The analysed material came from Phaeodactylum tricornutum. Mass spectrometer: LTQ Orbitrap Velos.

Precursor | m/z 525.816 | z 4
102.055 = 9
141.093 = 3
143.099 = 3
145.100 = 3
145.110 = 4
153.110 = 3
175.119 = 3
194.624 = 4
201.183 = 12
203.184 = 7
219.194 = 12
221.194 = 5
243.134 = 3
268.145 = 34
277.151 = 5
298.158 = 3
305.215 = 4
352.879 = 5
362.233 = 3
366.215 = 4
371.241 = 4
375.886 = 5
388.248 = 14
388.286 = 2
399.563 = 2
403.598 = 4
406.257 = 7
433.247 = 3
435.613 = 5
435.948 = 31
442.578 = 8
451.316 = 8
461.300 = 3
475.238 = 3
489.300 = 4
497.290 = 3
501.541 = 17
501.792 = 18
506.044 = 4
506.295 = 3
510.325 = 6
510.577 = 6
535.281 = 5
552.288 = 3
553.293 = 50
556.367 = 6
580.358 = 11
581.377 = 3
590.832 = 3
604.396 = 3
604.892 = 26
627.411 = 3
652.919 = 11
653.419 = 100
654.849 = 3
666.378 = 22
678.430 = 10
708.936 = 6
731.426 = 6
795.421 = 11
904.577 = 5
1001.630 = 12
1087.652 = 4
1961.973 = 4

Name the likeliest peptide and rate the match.
1. [+304.2054]-TM[+15.9949]IEPPK[+304.2054]VEK[+304.2054] (0.99)

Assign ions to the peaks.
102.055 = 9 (immonium E)
141.093 = 3 (n/a)
143.099 = 3 (n/a)
145.100 = 3 (n/a)
145.110 = 4 (n/a)
153.110 = 3 (n/a)
175.119 = 3 (n/a)
194.624 = 4 (n/a)
201.183 = 12 (n/a)
203.184 = 7 (n/a)
219.194 = 12 (n/a)
221.194 = 5 (n/a)
243.134 = 3 (internal IE)
268.145 = 34 (n/a)
277.151 = 5 (n/a)
298.158 = 3 (n/a)
305.215 = 4 (cleaved tag)
352.879 = 5 (n/a)
362.233 = 3 (n/a)
366.215 = 4 (n/a)
371.241 = 4 (n/a)
375.886 = 5 (n/a)
388.248 = 14 (n/a)
388.286 = 2 (n/a)
399.563 = 2 (n/a)
403.598 = 4 (y5+++)
406.257 = 7 (b1)
433.247 = 3 (n/a)
435.613 = 5 (n/a)
435.948 = 31 (y6+++)
442.578 = 8 (n/a)
451.316 = 8 (y1)
461.300 = 3 (n/a)
475.238 = 3 (n/a)
489.300 = 4 (b2-CH4SO)
497.290 = 3 (n/a)
501.541 = 17 (n/a)
501.792 = 18 (n/a)
506.044 = 4 (n/a)
506.295 = 3 (n/a)
510.325 = 6 (n/a)
510.577 = 6 (n/a)
535.281 = 5 (b2-H2O)
552.288 = 3 (n/a)
553.293 = 50 (b2)
556.367 = 6 (y4++)
580.358 = 11 (y2)
581.377 = 3 (n/a)
590.832 = 3 (n/a)
604.396 = 3 (n/a)
604.892 = 26 (y5++)
627.411 = 3 (internal PPK[+304.2054])
652.919 = 11 (n/a)
653.419 = 100 (y6++)
654.849 = 3 (n/a)
666.378 = 22 (b3)
678.430 = 10 (n/a)
708.936 = 6 (y7-H2O++)
731.426 = 6 (b4-CH4SO)
795.421 = 11 (b4)
904.577 = 5 (n/a)
1001.630 = 12 (n/a)
1087.652 = 4 (n/a)
1961.973 = 4 (n/a)

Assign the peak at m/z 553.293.
The annotation at m/z 553.293 is b2, which stands for the first 2 residues (TM), charge 1+.

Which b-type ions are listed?
b1, b2, b3 and b4.

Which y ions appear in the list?
y1, y2, y4, y5 and y6.